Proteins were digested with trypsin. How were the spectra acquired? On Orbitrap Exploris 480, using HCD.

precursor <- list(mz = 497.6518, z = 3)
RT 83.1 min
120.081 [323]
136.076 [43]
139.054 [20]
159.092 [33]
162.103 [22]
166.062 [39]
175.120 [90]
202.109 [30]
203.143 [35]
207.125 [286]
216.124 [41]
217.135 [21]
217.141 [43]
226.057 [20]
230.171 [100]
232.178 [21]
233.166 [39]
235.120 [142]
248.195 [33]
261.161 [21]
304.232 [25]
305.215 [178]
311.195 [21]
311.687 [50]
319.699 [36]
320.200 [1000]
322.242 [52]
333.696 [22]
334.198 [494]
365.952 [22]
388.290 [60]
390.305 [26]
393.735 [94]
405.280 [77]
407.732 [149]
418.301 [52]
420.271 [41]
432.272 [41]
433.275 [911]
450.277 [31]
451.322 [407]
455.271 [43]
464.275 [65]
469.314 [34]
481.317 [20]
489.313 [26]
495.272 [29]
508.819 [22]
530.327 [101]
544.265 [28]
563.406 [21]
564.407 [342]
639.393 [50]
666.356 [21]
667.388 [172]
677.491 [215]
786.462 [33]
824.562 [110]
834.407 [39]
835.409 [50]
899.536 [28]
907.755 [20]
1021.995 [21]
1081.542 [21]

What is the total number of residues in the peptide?
Length: 7 residues.

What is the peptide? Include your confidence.
(+304.21)-QPHFLLK(+304.21)
Estimated probability: 99%
Also possible: nothing close

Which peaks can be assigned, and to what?
ion	m/z
immonium F	120.081
internal PH-CO	207.125
internal FL-CO	233.166
internal PH	235.120
internal FL	261.161
whole tag	305.215
b3²⁺	334.198
a1	405.280
b4²⁺	407.732
b1	433.275
y1	451.322
b5-H2O²⁺	455.271
b5²⁺	464.275
y5²⁺	481.317
internal PHFL	495.272
b2	530.327
y2	564.407
a3	639.393
b3	667.388
y3	677.491
y4	824.562

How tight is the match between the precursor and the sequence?
Using the theoretical m/z of 497.6495, one obtains an error of +4.7 ppm.